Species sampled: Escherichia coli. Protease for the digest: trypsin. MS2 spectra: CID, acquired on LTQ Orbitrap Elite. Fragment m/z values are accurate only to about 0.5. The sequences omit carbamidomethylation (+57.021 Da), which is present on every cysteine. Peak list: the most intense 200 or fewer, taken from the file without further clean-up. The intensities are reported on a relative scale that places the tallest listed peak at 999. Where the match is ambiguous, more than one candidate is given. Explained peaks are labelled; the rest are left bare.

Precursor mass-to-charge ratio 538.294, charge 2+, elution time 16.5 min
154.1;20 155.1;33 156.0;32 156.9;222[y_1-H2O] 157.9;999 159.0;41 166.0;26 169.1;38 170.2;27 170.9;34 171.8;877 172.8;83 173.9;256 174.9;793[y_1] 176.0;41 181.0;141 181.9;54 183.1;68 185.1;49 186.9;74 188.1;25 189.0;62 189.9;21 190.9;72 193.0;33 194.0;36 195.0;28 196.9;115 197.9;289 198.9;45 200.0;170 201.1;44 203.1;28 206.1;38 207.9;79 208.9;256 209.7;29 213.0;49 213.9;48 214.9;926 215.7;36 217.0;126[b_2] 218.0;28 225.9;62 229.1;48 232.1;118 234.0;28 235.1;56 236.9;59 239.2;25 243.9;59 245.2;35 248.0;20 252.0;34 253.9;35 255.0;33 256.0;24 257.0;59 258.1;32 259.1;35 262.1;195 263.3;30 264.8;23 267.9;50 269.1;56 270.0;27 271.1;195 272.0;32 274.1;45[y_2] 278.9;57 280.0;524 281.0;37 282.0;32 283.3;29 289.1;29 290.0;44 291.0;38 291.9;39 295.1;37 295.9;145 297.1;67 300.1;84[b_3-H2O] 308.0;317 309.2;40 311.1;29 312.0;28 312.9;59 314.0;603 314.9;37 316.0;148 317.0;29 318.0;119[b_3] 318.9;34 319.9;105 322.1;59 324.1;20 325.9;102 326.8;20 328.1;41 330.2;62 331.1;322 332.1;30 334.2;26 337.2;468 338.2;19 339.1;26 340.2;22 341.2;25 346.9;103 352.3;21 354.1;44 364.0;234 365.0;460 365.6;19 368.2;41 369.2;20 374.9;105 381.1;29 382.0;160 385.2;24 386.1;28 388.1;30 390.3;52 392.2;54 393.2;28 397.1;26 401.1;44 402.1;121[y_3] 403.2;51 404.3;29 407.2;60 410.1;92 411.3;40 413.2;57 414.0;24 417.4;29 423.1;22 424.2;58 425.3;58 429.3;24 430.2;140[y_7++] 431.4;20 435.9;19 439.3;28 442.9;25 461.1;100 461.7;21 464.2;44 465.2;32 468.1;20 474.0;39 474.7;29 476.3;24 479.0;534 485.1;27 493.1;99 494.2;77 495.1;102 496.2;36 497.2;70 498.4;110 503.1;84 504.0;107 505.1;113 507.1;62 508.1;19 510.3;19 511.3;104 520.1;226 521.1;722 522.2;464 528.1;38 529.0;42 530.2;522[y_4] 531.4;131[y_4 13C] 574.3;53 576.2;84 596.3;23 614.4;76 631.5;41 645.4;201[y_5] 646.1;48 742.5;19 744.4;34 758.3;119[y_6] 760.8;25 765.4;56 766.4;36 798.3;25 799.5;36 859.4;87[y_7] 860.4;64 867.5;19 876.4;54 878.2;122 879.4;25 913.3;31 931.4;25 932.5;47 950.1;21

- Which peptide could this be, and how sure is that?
  SETIDKQVR
Confidence in the match: 99%